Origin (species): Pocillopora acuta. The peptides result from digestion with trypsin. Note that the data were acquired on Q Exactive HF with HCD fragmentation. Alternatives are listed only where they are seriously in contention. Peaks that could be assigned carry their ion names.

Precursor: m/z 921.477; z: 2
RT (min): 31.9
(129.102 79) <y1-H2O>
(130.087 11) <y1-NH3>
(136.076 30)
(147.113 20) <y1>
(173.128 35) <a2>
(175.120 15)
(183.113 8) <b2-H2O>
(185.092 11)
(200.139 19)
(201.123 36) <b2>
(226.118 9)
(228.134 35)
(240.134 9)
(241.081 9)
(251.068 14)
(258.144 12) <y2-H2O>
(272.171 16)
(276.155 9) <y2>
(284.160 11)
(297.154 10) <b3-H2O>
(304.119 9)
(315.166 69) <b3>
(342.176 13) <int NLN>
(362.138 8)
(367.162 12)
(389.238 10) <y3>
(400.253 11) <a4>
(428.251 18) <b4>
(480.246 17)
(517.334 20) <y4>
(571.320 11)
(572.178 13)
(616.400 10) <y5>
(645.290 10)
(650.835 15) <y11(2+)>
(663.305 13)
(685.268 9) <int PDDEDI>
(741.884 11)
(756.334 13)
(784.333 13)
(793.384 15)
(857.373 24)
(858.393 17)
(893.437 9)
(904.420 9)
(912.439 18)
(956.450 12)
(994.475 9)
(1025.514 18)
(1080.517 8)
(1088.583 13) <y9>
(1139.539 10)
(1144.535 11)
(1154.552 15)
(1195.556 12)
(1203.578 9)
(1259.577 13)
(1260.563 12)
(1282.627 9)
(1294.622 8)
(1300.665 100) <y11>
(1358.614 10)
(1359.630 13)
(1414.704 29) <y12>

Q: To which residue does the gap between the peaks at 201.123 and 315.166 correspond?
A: The gap equals 114.043 and corresponds to asparagine (N), which has a residue mass of 114.043.

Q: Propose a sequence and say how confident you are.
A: SLNLNPDDEDIVKIEK (confidence 0.99)

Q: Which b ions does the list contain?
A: b2, b3 and b4.

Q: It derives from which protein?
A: EF-hand domain-containing protein (pdam_00015539, A0A3M6UFQ5, Pocillopora damicornis), residues 38 to 53 (shared; other genes: 1).

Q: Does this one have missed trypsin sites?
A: 1 missed: after K13.